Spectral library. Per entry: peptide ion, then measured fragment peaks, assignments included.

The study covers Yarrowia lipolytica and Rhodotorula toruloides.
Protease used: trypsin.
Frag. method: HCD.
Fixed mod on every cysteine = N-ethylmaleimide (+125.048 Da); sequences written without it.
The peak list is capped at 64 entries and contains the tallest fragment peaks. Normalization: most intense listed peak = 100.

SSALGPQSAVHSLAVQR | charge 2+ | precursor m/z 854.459
165.779 = 21
168.464 = 26
175.119 = 29 y1
178.324 = 86
181.520 = 21
228.098 = 54 b3-H2O
277.432 = 22
605.327 = 29
646.861 = 100 y12(2+)
673.400 = 31 y6
675.369 = 74 y13(2+)
731.916 = 49 y14(2+)
810.464 = 71 y7
844.939 = 32
909.526 = 38 y8
1067.602 = 35 y10
1292.703 = 84 y12
1349.739 = 80 y13
Probability correct: 99%

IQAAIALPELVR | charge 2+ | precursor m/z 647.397
113.528 = 2
120.080 = 10
129.101 = 3
131.117 = 8
136.074 = 8
142.057 = 3
147.111 = 4
156.864 = 3
175.118 = 6 y1
178.311 = 6
178.328 = 6
200.103 = 4 internal QA
201.125 = 3
205.863 = 3
225.122 = 9 b2-NH3
242.149 = 44 b2
256.164 = 7 internal AAI
313.186 = 25 b3
339.203 = 4
367.197 = 5 b4-NH3
384.222 = 23 b4
438.233 = 4
440.291 = 5
455.261 = 4
497.307 = 6 b5
498.259 = 8
509.269 = 6
533.151 = 4
534.258 = 5
562.258 = 5
568.340 = 5 b6
581.848 = 5 y11-H2O(2+)
613.366 = 36 y5
622.359 = 6
726.450 = 20 y6
769.423 = 9
797.339 = 6
797.487 = 69 y7
813.378 = 6
910.569 = 41 y8
960.450 = 6
981.608 = 37 y9
1052.644 = 100 y10
Probability correct: 99%

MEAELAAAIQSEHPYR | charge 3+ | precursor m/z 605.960
143.118 = 5
157.133 = 5
170.063 = 6
173.092 = 7 internal EA-CO
173.128 = 5
175.119 = 11 y1
178.319 = 10
188.074 = 21
201.087 = 17 internal EA
214.119 = 8 internal AAA
215.139 = 6
233.095 = 62 a2
242.151 = 5 internal IQ
244.064 = 5
256.165 = 7 internal LAA
261.090 = 69 b2
299.208 = 5
314.170 = 17 internal AEL
327.202 = 9 internal LAAA
330.130 = 8 internal EAE
332.127 = 30 b3
385.209 = 9 internal AELA
425.200 = 5
435.235 = 45 y3
438.236 = 6
443.216 = 5 internal EAEL
449.715 = 4 y7-H2O(2+)
450.206 = 6 y7-NH3(2+)
456.246 = 10
458.717 = 7 y7(2+)
461.171 = 13 b4
515.260 = 18 y8(2+)
527.284 = 9
546.256 = 4 a5
550.778 = 24 y9(2+)
567.279 = 5
572.295 = 28 y4
574.256 = 4 b5
586.297 = 49 y10(2+)
589.960 = 6
599.960 = 5 parent-H2O(3+)
600.290 = 6 parent-NH3(3+)
621.815 = 77 y11(2+)
678.357 = 66 y12(2+)
701.338 = 9 y5
733.873 = 8 y13-H2O(2+)
742.878 = 32 y13(2+)
756.427 = 8
769.390 = 6 y14-H2O(2+)
778.397 = 100 y14(2+)
788.368 = 43 y6
801.894 = 5
808.391 = 4
833.914 = 6 y15-H2O(2+)
842.917 = 41 y15(2+)
898.412 = 7 y7-H2O
916.424 = 70 y7
1011.460 = 6
1029.510 = 40 y8
1040.569 = 9
1100.545 = 37 y9
1121.543 = 7
1171.582 = 30 y10
1242.618 = 19 y11
Probability correct: 99%